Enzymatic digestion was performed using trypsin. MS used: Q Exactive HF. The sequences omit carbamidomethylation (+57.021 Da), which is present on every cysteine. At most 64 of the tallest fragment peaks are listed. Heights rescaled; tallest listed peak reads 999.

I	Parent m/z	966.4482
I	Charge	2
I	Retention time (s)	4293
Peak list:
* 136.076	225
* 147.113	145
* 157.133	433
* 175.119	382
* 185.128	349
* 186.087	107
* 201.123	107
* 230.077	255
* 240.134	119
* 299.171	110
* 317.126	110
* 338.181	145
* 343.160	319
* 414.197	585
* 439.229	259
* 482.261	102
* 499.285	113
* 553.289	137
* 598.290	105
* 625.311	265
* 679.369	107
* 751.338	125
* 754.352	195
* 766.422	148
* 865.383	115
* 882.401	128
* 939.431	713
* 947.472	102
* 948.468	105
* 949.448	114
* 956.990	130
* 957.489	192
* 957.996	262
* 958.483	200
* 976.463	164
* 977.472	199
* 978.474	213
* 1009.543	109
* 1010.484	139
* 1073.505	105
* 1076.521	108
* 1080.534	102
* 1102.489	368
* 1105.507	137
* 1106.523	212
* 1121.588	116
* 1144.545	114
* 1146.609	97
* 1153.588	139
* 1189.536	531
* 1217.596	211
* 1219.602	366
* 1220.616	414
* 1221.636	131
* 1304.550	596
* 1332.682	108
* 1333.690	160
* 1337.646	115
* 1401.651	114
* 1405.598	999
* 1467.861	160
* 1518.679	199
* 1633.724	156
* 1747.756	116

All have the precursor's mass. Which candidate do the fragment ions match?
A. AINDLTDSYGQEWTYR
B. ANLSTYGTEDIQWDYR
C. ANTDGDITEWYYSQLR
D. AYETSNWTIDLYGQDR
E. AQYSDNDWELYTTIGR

Answer: A
b and y ions that find a matching peak: 17 for A, 5 for B, 3 for C, 2 for D and 1 for E.

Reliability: 90%
Matched peaks: [(136.076, "imm. Y"), (157.133, "a2"), (175.119, "y1"), (185.128, "b2"), (186.087, "internal GQ"), (230.077, "internal ND"), (299.171, "b3"), (338.181, "y2"), (343.160, "internal IND"), (414.197, "b4"), (439.229, "y3"), (625.311, "y4"), (751.338, "y12-NH3++"), (754.352, "y5"), (865.383, "y6-NH3"), (882.401, "y6"), (939.431, "y7"), (1102.489, "y8"), (1189.536, "y9"), (1304.550, "y10"), (1405.598, "y11"), (1518.679, "y12"), (1633.724, "y13"), (1747.756, "y14")]